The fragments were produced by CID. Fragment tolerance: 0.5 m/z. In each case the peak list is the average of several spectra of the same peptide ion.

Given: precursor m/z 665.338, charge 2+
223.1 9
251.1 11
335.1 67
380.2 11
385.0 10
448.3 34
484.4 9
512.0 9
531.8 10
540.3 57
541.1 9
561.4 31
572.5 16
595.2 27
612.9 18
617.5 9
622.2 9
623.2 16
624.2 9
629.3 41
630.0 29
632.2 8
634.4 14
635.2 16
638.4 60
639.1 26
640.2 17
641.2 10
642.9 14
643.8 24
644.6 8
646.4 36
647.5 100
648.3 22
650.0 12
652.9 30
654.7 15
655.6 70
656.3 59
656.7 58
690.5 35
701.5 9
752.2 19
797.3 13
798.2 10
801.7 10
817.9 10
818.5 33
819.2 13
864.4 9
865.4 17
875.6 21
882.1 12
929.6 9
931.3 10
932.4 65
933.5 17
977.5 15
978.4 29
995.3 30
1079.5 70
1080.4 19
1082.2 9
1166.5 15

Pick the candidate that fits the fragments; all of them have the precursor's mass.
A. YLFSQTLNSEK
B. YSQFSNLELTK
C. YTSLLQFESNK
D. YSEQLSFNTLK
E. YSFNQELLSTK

YSFNQELLSTK (E).

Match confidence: confident, 99%
Matched peaks:
335.1 → y(3)
448.3 → y(4)
561.4 → y(5)
690.5 → y(6)
818.5 → y(7)
932.4 → y(8)
1079.5 → y(9)
540.3 → y(9)++
251.1 → b(2)
512.0 → b(4)
995.3 → b(8)
380.2 → b(3)-H2O
622.2 → b(5)-H2O
623.2 → b(5)-NH3
752.2 → b(6)-NH3
864.4 → b(7)-H2O
865.4 → b(7)-NH3
977.5 → b(8)-H2O
978.4 → b(8)-NH3
223.1 → a(2)
1166.5 → y(10) or b(10)-NH3
656.3 → prec-H2O++
933.5 → y(8) 13C
1080.4 → y(9) 13C